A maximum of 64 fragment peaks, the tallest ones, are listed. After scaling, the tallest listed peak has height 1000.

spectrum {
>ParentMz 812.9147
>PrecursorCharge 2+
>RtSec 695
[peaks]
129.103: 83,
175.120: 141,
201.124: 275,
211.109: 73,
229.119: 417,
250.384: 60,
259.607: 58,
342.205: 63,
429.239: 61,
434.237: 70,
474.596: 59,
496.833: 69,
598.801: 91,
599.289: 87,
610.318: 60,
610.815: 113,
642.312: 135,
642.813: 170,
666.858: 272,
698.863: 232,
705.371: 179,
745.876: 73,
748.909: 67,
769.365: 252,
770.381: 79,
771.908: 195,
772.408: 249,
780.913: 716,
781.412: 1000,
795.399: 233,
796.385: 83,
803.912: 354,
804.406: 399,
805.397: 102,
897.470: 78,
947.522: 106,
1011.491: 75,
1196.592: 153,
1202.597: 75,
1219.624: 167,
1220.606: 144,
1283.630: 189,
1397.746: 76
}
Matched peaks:
mz,ion
175.120,y1
769.365,y6
897.470,y7
1011.491,y8
1196.592,y10
598.801,y10²⁺
1283.630,y11
642.312,y11²⁺
698.863,y12²⁺
229.119,b2
342.205,b3
429.239,b4
434.237,y3-NH3
705.371,y6-CH4SO
1219.624,y11-CH4SO
610.318,y11-CH4SO²⁺
666.858,y12-CH4SO²⁺
211.109,b2-H2O
201.124,a2
780.913,precursor-CH4SO²⁺
803.912,precursor-H2O²⁺
804.406,precursor-NH3²⁺
642.813,y11²⁺ isotope
781.412,precursor-CH4SO²⁺ isotope
Likeliest peptide: EVISGQNKGNM[Oxidation]YLR [confident]
Modified residues: oxidation on M11
Explained intensity: 74%
Bonds covered: 7 of 13
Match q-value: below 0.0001
Protein: FeS cluster biogenesis (DEACI_1807, A0A8S0WN96)
Protein positions: 14-27

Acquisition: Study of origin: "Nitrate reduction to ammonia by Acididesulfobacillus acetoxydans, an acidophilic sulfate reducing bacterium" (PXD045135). Sampled organism(s): Acididesulfobacillus acetoxydans. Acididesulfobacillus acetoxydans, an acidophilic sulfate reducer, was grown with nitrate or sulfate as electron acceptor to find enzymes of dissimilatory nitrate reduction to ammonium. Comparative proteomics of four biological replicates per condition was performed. Proteolysis was carried out with trypsin. The spectra come from Orbitrap Exploris 480, and fragmentation was by HCD.